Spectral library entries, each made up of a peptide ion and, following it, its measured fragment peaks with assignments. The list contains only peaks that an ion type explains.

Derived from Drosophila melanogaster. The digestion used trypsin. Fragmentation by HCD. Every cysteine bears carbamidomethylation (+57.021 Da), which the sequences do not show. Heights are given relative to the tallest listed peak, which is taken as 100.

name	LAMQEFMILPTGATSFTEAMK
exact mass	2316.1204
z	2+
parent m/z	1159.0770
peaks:
m/z 1744.8646: 4 <y16>
m/z 1597.7920: 7 <y15>
m/z 1466.7700: 11 <y14>
m/z 1353.6763: 40 <y13>
m/z 1240.5934: 100 <y12>
m/z 1222.5823: 10 <y12-H2O>
m/z 1143.5450: 3 <y11>
m/z 1042.4885: 4 <y10>
m/z 985.4648: 3 <y9>
m/z 964.4640: 11 <b8>
m/z 914.4346: 6 <y8>
m/z 851.3805: 14 <b7>
m/z 813.3860: 8 <y7>
m/z 726.3537: 5 <y6>
m/z 720.3408: 7 <b6>
m/z 703.3146: 6 <b6-NH3>
m/z 579.2820: 7 <y5>
m/z 573.2719: 8 <b5>
m/z 536.2197: 6 <internal MQEF>
m/z 505.2854: 3 <internal FMIL>
m/z 408.1603: 3 <internal EFM>
m/z 405.1784: 5 <internal QEF>
m/z 389.1500: 6 <internal MQE>
m/z 260.1077: 8 <internal MQ>
m/z 258.1098: 6 <internal QE>
m/z 185.1292: 6 <b2>
m/z 147.1134: 4 <y1>
m/z 129.1030: 6 <y1-H2O>
m/z 120.0816: 13 <Imm-F>
m/z 104.0537: 6 <Imm-M>
Match probability: 99%

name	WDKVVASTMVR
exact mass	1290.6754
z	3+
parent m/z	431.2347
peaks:
m/z 763.4189: 39 <y7>
m/z 664.3473: 74 <y6>
m/z 593.3095: 100 <y5>
m/z 529.2801: 27 <b4>
m/z 512.2529: 33 <b4-NH3>
m/z 506.2772: 51 <y4>
m/z 413.1829: 40 <b3-NH3>
m/z 405.2302: 60 <y3>
m/z 274.1885: 43 <y2>
m/z 258.1461: 26 <internal VAS>
m/z 240.1359: 17 <internal VAS-H2O>
m/z 175.1198: 87 <y1>
m/z 159.0925: 74 <Imm-W>
m/z 104.0537: 26 <Imm-M>
Match probability: 99%